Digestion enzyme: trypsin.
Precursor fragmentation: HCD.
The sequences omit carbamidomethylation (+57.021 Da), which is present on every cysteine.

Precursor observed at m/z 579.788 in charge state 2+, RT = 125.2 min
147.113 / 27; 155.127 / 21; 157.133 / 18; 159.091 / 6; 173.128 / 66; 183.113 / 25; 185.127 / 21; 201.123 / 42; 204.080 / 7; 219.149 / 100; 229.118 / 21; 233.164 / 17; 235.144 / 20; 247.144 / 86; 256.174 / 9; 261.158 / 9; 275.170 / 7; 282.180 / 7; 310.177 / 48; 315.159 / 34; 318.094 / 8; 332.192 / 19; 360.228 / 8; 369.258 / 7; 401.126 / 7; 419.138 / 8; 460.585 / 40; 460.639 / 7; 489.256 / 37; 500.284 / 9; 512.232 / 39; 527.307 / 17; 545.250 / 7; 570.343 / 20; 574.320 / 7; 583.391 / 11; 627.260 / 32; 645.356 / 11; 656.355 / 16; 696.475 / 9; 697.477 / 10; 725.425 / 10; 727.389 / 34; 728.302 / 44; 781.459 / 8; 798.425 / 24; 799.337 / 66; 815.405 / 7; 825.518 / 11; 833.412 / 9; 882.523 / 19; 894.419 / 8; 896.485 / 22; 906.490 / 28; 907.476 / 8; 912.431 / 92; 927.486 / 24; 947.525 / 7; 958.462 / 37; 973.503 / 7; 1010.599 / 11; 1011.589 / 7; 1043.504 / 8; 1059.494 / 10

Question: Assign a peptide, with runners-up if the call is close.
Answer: VFLATN(+0.98)SDYK (99%)

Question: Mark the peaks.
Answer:
m/z 147.113: y1+
m/z 219.149: a2+
m/z 247.144: b2+
m/z 310.177: y2+
m/z 318.094: N(+0.98)SD internal
m/z 360.228: b3+
m/z 419.138: TN(+0.98)SD internal
m/z 512.232: y4+
m/z 627.260: y5+
m/z 728.302: y6+
m/z 799.337: y7+
m/z 894.419: y8-H2O+
m/z 912.431: y8+
m/z 1059.494: y9+

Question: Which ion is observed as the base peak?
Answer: The signal at m/z 219.149 corresponds to a2+, namely the first 2 residues (VF), charge 1+, minus CO.

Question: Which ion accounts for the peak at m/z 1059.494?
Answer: That's y9+ at m/z 1059.494, in other words the last 9 residues (FLATNSDYK), charge 1+.

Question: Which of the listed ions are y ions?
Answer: y1, y2, y4, y5, y6, y7, y8 and y9.

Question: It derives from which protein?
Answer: Cytosolic purine 5'-nucleotidase (NT5C2, P49902), residues 245 to 254.